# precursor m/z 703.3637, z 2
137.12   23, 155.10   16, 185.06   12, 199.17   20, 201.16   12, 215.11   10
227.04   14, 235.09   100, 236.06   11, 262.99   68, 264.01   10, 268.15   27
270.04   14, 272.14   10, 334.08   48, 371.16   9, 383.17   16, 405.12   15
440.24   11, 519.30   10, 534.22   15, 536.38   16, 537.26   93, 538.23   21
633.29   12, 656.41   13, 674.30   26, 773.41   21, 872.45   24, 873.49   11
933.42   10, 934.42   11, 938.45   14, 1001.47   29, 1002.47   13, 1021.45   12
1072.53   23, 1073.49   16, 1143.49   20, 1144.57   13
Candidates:
* DFAAEVVHPGDLK(+8): 99%
Mods: a heavy SILAC label on K13; Chemical formula: C57[13C]6H96N14[15N]2O20; Calculated mass: 1404.7129 Da; Share of listed intensity explained: 79%; Backbone bonds with an ion: 11 of 12; Species: Homo sapiens; Observed mass: 1404.713 Da; Residues whose order the peaks leave open: D1-F2
What each peak is:
y1	155.10
y2	268.15
y3	383.17
y4	440.24
y5	537.26
y6	674.30
y7	773.41
y8	872.45
y9	1001.47
y10	1072.53
y11	1143.49
b2	262.99
b3	334.08
b4	405.12
b5	534.22
b6	633.29
y1-H2O	137.12
y5-H2O	519.30
a2	235.09
a9	938.45
y5 M+1	538.23
y8 M+1	873.49
y9 M+1	1002.47
y10 M+1	1073.49
y11 M+1	1144.57

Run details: The analysed material came from Homo sapiens. Measurements were performed with Orbitrap Fusion as the instrument. Expect fragment mass errors of up to 0.5 m/z.